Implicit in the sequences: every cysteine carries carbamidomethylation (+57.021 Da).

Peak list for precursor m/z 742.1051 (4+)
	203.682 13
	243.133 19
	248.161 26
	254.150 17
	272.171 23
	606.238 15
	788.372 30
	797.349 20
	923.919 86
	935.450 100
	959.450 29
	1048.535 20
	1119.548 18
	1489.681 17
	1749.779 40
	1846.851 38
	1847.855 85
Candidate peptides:
1. KLSENTDFLAPGVSSFTDSNQQESITK plus a sodium ion in place of a proton (+21.982 Da), site not determined [tentative]
What each peak is: 248.161 (y2) | 254.150 (int(PGV)) | 788.372 (b7) | 797.349 (y14 2+) | 923.919 (y17 2+) | 935.450 (b8) | 959.450 (y18 2+) | 1048.535 (b9) | 1119.548 (b10) | 1749.779 (y16) | 1846.851 (y17)

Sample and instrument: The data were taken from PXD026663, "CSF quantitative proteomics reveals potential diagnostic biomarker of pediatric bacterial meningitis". Sample from Homo sapiens. The sample: material: cerebrospinal fluid. Protein digestion was performed with trypsin. The mass spectrometer used for acquisition was Q Exactive. Fragment m/z values are singly charged equivalents where a charge could be assigned, and as recorded otherwise.